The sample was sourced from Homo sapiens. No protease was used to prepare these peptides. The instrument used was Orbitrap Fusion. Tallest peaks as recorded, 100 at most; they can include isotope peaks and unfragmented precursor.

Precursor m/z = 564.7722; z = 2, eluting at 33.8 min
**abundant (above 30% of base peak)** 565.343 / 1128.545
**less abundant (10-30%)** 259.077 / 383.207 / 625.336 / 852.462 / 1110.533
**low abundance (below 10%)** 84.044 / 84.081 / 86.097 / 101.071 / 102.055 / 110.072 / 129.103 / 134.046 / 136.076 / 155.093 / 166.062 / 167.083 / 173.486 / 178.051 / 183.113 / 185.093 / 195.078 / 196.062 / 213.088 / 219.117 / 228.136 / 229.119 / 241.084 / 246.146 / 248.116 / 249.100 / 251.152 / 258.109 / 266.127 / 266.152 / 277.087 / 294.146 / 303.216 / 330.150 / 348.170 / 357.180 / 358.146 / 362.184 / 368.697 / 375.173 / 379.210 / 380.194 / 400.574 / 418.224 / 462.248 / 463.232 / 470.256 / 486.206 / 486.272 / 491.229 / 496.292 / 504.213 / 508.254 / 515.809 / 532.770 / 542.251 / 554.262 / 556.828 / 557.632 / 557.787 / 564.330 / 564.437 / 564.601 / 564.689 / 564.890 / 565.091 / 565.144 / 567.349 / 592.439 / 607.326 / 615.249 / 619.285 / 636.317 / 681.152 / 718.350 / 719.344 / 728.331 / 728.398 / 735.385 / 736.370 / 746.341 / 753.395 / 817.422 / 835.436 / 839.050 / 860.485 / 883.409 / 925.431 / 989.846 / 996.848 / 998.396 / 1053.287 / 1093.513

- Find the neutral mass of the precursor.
  1127.530 Da, which is the difference m/z − 1.00728 multiplied by 2.

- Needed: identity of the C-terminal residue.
  Valine [V].

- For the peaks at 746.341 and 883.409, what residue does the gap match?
  Gap of 137.068 observed, consistent with residue mass 137.059 for histidine (H).

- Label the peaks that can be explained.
  y2 (246.146), y3 (383.207), y4 (496.292), y5 (625.336), y6 (753.395), y7 (852.462), b2 (277.087), b4 (504.213), b6 (746.341), b7 (883.409), y2-H2O (228.136), y2-NH3 (229.119), y5-H2O (607.326), y6-H2O (735.385), y6-NH3 (736.370), y7-NH3 (835.436), y7-NH3(2+) (418.224), b2-CH4SO (213.088), b2-H2O (259.077), b3-H2O (358.146), b4-H2O (486.206), b5-H2O (615.249), b6-H2O (728.331), a1 (102.055), a6 (718.350), p (1128.545), int. VQE (357.180), int. EIH-H2O (362.184), int. M[Oxidation]VQ (375.173), int. IHQ (379.210), int. EIH (380.194), int. QEIH (508.254), imm E-H2O (84.044), imm L/I (86.097), imm Q (101.071), imm H (110.072)

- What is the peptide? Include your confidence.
  * EM[Oxidation]VQEIHQV (0.99)

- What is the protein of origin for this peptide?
  Clustered mitochondria protein homolog (CLUH, O75153), residues 68 to 76.

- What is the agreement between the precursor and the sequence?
  The calculated m/z equals 564.7713; accordingly, the error equals +1.5 ppm.

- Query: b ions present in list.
  b2, b4, b6 and b7.